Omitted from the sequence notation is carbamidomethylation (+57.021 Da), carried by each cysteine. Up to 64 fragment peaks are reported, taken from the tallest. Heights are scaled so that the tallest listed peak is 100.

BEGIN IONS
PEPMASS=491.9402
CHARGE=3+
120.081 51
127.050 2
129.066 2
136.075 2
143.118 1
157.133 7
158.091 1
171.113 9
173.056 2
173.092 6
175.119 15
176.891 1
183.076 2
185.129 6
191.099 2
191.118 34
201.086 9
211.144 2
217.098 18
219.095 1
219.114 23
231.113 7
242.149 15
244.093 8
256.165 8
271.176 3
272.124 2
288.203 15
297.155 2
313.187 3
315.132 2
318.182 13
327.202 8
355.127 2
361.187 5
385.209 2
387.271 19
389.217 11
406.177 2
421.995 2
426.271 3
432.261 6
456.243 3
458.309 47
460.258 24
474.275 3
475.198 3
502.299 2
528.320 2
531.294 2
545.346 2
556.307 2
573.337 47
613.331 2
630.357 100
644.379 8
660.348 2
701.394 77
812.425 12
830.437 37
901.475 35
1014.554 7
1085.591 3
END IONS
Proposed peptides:
* AFVAALAEAGDAVLR [0.99]
Modified residues: none | Chemical formula: C66H108N18O20 | Error: +0.0 ppm | Intensity explained: 91% | Bonds covered: 13 of 14 | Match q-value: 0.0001 | Precursor neutral mass: 1472.799 Da
Peak identities:
630.357 → y(6)
701.394 → y(7)
120.081 → imm F
458.309 → y(4)
573.337 → b(6)
830.437 → y(8)
901.475 → b(10)
191.118 → a(2)
460.258 → b(5)
219.114 → b(2)
387.271 → y(3)
288.203 → y(2)
242.149 → int. VAA
175.119 → y(1)
318.182 → b(3)
812.425 → y(8)-H2O
389.217 → b(4)
171.113 → int. VA
201.086 → int. AE
244.093 → int. AGD
644.379 → b(7)
256.165 → int. AAL
327.202 → int. AALA
1014.554 → y(10)
157.133 → int. AL-CO
185.129 → int. AL
432.261 → a(5)
173.092 → int. AE-CO
271.176 → y(2)-NH3
1085.591 → y(11)
613.331 → y(6)-NH3
183.076 → int. AE-H2O
272.124 → int. AEA
173.056 → int. GD
315.132 → int. AGDA
545.346 → a(6)
556.307 → y(5)-NH3
385.209 → int. ALAE
129.066 → int. AG
158.091 → y(1)-NH3
143.118 → int. VA-CO

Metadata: The study covers Spodoptera frugiperda and Trichoplusia ni. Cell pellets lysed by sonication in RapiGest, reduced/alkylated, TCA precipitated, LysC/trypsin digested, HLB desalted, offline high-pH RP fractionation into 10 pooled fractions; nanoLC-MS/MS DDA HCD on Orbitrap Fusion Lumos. Sample details: strain: High Five; material: cells; extract: tryptic peptides, high pH reversed-phase prefractionated; method: MaxQuant Andromeda peak list, HCD FTMS. Digestion enzyme: trypsin. Fragment peaks have been charge-reduced to 1+ wherever their charge could be determined.